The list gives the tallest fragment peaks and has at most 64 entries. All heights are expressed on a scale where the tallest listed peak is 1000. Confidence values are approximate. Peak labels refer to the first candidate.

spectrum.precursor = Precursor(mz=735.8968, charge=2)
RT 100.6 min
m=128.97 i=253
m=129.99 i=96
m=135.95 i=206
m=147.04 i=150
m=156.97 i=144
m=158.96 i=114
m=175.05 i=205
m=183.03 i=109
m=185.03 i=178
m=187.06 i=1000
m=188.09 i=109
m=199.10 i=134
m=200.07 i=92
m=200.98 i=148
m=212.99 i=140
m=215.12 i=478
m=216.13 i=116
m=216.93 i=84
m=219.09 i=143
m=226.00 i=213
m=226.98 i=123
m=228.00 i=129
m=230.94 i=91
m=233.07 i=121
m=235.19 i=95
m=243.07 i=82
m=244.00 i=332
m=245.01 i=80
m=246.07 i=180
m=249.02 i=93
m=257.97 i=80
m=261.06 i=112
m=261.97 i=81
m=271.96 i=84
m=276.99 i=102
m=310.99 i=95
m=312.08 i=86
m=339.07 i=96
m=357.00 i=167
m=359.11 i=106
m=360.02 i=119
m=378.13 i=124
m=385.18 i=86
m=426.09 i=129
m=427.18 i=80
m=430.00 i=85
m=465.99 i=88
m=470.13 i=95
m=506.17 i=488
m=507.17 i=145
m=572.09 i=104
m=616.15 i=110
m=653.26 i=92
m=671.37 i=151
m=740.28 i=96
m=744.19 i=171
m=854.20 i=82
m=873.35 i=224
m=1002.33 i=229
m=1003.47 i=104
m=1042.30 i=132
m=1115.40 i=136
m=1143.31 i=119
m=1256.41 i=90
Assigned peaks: 147.04 y1, 246.07 y2, 506.17 y4, 653.26 y5, 740.28 y6, 854.20 y7, 1042.30 y9, 1256.41 y11, 215.12 b2, 128.97 y1-18, 228.00 y2-18, 187.06 a2, 135.95 Y immonium, 507.17 y4 isotope
Proposed sequence: TILTTSNSFPYVK
Est. probability: 99%
PTMs: none
Monoisotopic mass: 1469.7766 Da
Precursor mass error: +1.7 ppm
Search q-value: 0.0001
From protein: Dedicator of cytokinesis protein 11 (DOCK11, Q5JSL3)
Order not shown by the fragments: T1-I2, L3-T4, T5-S6, P10-Y11

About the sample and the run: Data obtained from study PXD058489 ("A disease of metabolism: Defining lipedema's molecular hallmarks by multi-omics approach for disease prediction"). The sample comes from Homo sapiens. Recorded for this sample: run type: fraction series; material: subcutaneous adipose tissue; fraction: gel slice 1. The proteins were cleaved with trypsin. The spectra were recorded on Orbitrap Fusion Lumos. Fragment masses are of low resolution, good to about 0.5 m/z.